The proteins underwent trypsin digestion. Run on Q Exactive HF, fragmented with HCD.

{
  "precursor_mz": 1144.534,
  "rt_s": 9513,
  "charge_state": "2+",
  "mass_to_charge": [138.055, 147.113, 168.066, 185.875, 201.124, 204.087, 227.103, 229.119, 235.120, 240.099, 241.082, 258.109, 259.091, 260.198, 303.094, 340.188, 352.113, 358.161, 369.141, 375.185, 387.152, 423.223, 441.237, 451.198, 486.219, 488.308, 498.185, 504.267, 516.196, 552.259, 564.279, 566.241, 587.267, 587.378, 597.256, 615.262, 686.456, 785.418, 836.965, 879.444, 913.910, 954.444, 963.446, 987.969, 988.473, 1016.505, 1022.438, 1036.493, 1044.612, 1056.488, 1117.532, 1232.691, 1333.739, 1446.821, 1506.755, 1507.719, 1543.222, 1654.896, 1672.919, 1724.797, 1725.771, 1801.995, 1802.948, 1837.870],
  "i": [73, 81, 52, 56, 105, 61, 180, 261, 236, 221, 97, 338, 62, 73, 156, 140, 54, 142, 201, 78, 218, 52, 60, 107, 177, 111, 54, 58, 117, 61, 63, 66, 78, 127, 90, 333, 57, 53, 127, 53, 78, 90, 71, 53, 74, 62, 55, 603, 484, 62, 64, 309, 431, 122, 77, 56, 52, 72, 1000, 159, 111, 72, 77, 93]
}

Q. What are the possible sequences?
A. TDPHLCDFLETHFLDEEVK
Chance of being right: 99%

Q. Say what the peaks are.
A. 147.11 y1, 451.20 b4, 504.27 y4, 564.28 b5, 879.44 y7, 987.97 y16++, 988.47 y16++ isotope, 1016.51 y8, 1036.49 y17++, 1506.76 y12, 1724.80 y14, 1837.87 y15